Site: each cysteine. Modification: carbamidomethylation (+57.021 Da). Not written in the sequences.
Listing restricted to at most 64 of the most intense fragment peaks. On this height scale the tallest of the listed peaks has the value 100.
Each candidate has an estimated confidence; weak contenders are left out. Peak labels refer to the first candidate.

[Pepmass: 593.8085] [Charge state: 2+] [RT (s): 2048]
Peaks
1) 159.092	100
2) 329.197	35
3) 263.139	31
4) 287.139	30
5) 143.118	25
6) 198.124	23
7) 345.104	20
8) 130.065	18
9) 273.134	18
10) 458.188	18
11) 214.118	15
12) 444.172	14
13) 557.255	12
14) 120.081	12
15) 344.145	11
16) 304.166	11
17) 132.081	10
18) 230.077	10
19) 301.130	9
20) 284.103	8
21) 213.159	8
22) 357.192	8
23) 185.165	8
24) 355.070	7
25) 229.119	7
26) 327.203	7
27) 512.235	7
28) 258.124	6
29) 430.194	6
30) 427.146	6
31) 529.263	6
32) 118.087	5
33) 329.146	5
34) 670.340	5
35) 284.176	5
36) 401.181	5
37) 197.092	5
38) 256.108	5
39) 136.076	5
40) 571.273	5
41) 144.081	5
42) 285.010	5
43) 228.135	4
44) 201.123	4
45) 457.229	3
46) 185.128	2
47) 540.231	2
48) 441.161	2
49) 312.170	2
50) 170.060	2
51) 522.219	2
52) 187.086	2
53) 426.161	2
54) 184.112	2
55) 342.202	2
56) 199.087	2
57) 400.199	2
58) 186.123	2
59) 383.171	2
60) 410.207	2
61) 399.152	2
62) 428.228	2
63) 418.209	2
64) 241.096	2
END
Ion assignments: 118.09 [y1] | 304.17 [y2] | 418.21 [y3] | 214.12 [b2] | 329.15 [b3] | 444.17 [b4] | 557.26 [b5] | 670.34 [b6] | 400.20 [y3-H2O] | 401.18 [y3-NH3] | 197.09 [b2-NH3] | 426.16 [b4-H2O] | 427.15 [b4-NH3] | 540.23 [b5-NH3] | 186.12 [a2] | 529.26 [a5] | 327.20 [int IVN] | 342.20 [int DII] | 344.15 [int DDI] | 345.10 [int NDD] | 457.23 [int DDII] | 458.19 [int NDDI] | 159.09 [W immonium]
Proposed peptides: {"VNDDIIVNWV": "confident"}
Formula: C54H83N13O17; Theoretical neutral mass: 1185.6030 Da; Error: -0.5 ppm; Share of listed intensity explained: 43%; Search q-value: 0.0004; Source protein: Plastin-2 (LCP1, P13796); Taxon: Homo sapiens; Precursor neutral mass: 1185.602 Da; Termini: one end was not made by the enzyme; Residues whose order the peaks leave open: V1-N2

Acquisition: Taxonomy: Homo sapiens. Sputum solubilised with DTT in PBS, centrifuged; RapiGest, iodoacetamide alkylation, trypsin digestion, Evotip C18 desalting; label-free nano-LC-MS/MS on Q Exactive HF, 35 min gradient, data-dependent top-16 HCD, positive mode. Experimental condition: material: sputum. The digestion used trypsin. The instrument in this experiment was Q Exactive HF.